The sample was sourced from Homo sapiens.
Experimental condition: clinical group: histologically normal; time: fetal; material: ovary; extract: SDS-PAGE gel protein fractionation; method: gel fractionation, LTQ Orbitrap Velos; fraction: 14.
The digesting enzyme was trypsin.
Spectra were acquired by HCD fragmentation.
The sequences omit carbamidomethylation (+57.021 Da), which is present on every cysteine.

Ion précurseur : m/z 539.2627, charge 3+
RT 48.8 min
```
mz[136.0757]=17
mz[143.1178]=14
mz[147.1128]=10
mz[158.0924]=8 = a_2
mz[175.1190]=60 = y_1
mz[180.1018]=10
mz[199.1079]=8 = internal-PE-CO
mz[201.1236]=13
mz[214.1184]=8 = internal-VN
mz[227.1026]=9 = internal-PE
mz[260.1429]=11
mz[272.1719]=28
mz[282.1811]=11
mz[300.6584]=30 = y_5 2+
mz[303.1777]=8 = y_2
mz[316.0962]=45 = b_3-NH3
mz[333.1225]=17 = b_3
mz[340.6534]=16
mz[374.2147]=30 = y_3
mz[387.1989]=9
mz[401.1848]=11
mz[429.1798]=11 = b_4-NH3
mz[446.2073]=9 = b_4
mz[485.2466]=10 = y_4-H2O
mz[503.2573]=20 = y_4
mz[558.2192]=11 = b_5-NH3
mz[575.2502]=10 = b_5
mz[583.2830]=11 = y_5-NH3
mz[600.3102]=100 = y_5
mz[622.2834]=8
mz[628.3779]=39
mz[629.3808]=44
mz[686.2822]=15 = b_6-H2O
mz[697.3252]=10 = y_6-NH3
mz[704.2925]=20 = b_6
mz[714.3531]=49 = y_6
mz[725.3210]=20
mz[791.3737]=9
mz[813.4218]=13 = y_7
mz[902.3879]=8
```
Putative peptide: QGM[Oxidation]LEEVVNPEAQR
P(correct): 99%
Next best: -
Elemental formula: C66H110N20O25S; Theoretical neutral mass: 1614.7672 Da; Intensity explained: 65%; Bond coverage: 11 of 13; Taxon: Homo sapiens; Neutral mass: 1614.766 Da